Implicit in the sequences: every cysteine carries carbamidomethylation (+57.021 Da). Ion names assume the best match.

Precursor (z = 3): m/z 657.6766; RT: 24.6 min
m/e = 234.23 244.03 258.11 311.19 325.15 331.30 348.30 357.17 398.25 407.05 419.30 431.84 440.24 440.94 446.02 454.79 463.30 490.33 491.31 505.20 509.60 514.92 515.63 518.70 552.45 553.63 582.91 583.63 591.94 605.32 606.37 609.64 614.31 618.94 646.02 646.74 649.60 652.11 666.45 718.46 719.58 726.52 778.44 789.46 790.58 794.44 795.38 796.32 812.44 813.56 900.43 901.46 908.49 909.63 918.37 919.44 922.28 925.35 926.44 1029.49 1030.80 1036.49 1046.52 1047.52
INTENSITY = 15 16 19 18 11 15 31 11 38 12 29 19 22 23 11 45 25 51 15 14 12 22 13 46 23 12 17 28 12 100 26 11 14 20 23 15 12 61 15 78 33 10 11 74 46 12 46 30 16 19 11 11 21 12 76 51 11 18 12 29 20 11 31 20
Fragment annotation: {"y2 +SK": 234.23, "y3 +N": 348.30, "y4 +A": 419.30, "y5 +A": 490.33, "y6 +D": 605.32, "y7 +L": 718.46, "y8 +A": 789.46, "y9 +E": 918.37, "y10 +Q": 1046.52, "y17 2+": 922.28, "b7 2+": 407.05, "b8 2+ +L": 463.30, "b10 2+ +QE": 591.94, "y9-NH3": 901.46, "y10-NH3": 1029.49, "b3-NH3": 311.19, "b6-NH3": 666.45, "b7-H2O": 794.44, "b10-H2O 2+": 582.91, "b7 or b15 2+": 812.44, "precursor-H2O 3+": 652.11, "y5 M+1": 491.31, "y6 M+1": 606.37, "y7 M+1": 719.58, "y8 M+1": 790.58, "y9 M+1": 919.44, "y10 M+1": 1047.52}
Possible sequences:
1. QAQKINELQEALDAANSK (confidence 0.99)
Error: +0.6 ppm; Bonds covered: 11 of 17; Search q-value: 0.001; Protein match: Myosin-4 (unc-54, P02566)

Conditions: The sample derives from Caenorhabditis elegans. Recorded for this sample: strain: N2; genotype: wild type; material: whole worms; time: young adult; extract: amyloid enrichment (water-recovered, NaCl-precipitated insoluble fraction). The digest was prepared with trypsin. The peptide ions were fragmented by HCD; the mass spectrometer was Orbitrap Fusion Lumos. Fragments were measured at unit resolution, so match them within 0.5 m/z.